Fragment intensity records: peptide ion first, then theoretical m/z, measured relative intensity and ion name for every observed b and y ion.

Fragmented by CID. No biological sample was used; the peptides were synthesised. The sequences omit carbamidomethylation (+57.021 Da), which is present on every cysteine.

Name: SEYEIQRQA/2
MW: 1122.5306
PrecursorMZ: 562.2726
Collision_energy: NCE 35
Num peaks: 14
217.082 14 b2
218.114 7 y2
374.215 42 y3
380.145 15 b3
454.235 57 y7++
502.273 50 y4
509.188 48 b4
517.749 100 b8++
615.357 33 y5
622.272 32 b5
744.400 20 y6
750.330 21 b6
906.432 28 b7
907.463 37 y7

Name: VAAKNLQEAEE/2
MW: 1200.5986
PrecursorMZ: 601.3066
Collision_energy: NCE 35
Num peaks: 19
242.150 2 b3
277.103 12 y2
348.140 9 y3
370.245 5 b4
427.740 7 b8++
463.259 22 b9++
477.183 20 y4
484.288 5 b5
516.254 5 y9++
527.780 100 b10++
551.772 3 y10++
718.325 1 y6
725.430 33 b7
832.368 4 y7
854.473 24 b8
925.510 48 b9
960.463 3 y8
1031.500 8 y9
1054.553 18 b10

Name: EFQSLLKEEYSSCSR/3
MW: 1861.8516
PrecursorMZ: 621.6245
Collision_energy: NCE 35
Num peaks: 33
255.110 3 y4++
262.151 9 y2
277.118 5 b2
298.626 12 y5++
380.158 23 y6++
405.177 6 b3
422.182 32 y3
444.679 5 y7++
488.261 3 b8++
492.209 8 b4
509.214 72 y4
552.782 25 b9++
573.248 58 y9++
596.246 100 y5
605.293 18 b5
629.790 52 y10++
634.314 12 b10++
677.830 14 b11++
686.332 22 y11++
718.377 9 b6
721.346 11 b12++
729.848 75 y12++
759.309 54 y6
793.878 38 y13++
801.361 5 b13++
844.877 3 b14++
846.472 5 b7
867.412 3 y14++
888.352 6 y7
975.515 3 b8
1017.394 8 y8
1104.557 8 b9
1267.620 2 b10

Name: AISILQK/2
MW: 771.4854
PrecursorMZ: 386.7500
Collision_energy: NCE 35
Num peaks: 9
147.113 2 y1
185.128 27 b2
272.160 2 b3
275.171 2 y2
351.231 1 y6++
498.329 1 b5
501.340 2 y4
588.372 100 y5
626.387 3 b6

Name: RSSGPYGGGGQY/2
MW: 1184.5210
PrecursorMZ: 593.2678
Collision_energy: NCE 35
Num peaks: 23
182.081 4 y1
244.140 6 b2
310.140 4 y2
331.172 5 b3
367.161 4 y3
388.194 9 b4
410.191 5 b9++
424.183 6 y4
438.702 18 b10++
481.204 10 y5
485.247 16 b5
502.731 100 b11++
538.226 39 y6
648.310 67 b6
701.289 2 y7
705.331 25 b7
762.353 21 b8
798.342 7 y8
819.374 22 b9
855.363 6 y9
876.396 15 b10
942.395 5 y10
1004.454 26 b11

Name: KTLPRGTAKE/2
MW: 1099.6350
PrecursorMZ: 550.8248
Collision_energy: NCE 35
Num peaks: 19
230.150 4 b2
276.155 4 y2
343.234 5 b3
347.193 2 y3
379.711 3 y7++
413.251 3 b8++
436.253 10 y8++
448.240 1 y4
477.298 100 b9++
486.777 76 y9++
505.262 11 y5
596.388 4 b5
661.363 3 y6
754.457 3 b7
758.416 49 y7
825.494 39 b8
871.500 28 y8
953.589 4 b9
972.547 40 y9

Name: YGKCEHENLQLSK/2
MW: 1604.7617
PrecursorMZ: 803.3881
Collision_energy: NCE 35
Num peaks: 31
234.145 12 y2
347.229 40 y3
349.187 11 b3
388.163 2 b6++
416.232 1 y7++
452.685 2 b7++
475.287 29 y4
484.762 5 y8++
509.218 27 b4
566.248 13 b9++
588.372 18 y5
629.298 23 y10++
630.277 46 b10++
638.260 50 b5
686.819 62 b11++
693.346 68 y11++
702.414 65 y6
721.856 83 y12++
730.335 55 b12++
775.319 67 b6
831.457 55 y7
904.362 55 b7
968.516 100 y8
1018.405 27 b8
1097.559 41 y9
1131.489 62 b9
1257.589 67 y10
1259.547 72 b10
1372.631 78 b11
1442.706 4 y12
1459.663 7 b12